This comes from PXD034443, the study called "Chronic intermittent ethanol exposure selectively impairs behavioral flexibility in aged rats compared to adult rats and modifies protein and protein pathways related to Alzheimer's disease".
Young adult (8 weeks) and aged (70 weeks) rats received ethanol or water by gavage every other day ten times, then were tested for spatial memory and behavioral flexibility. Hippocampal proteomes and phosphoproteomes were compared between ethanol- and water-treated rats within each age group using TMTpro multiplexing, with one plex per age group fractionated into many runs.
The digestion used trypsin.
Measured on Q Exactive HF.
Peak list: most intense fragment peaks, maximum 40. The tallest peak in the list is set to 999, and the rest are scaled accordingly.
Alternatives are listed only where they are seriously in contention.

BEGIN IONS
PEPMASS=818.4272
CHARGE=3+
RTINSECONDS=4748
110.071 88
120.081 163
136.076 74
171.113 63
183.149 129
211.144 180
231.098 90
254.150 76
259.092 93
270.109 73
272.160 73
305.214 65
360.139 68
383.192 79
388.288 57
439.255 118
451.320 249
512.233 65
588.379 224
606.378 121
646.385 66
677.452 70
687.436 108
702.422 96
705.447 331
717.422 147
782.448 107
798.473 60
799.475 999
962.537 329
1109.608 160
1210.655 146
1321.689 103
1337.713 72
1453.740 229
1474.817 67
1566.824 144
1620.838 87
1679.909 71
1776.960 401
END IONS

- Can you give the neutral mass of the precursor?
  2452.260 Da, calculated as (m/z − 1.00728) × 3.

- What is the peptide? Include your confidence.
  LGTEEFPLIDQTFYPNHK[TMTpro] [0.99]

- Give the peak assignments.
  110.071: imm(H), 120.081: imm(F), 136.076: imm(Y), 171.113: b2+, 183.149: internal PL-CO, 211.144: internal PL, 231.098: internal TE, 254.150: b3-H2O+, 259.092: internal EE, 272.160: b3+, 305.214: cleaved tag, 360.139: internal TEE, 383.192: b4-H2O+, 439.255: internal PLID, 451.320: y1+, 512.233: b5-H2O+, 588.379: y2+, 702.422: y3+, 782.448: y4-NH3+, 799.475: y4+, 962.537: y5+, 1109.608: y6+, 1210.655: y7+, 1321.689: y8-NH3+, 1453.740: y9+, 1566.824: y10+, 1679.909: y11+, 1776.960: y12+

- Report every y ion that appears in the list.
  y1, y2, y3, y4, y5, y6, y7, y9, y10, y11 and y12.

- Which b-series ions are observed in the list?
  b2 and b3.

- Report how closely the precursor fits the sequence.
  Error in ppm: -0.1 (calculated m/z 818.4272).

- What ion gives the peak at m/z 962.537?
  At m/z 962.537: y5+, corresponding to the last 5 residues (YPNHK), charge 1+.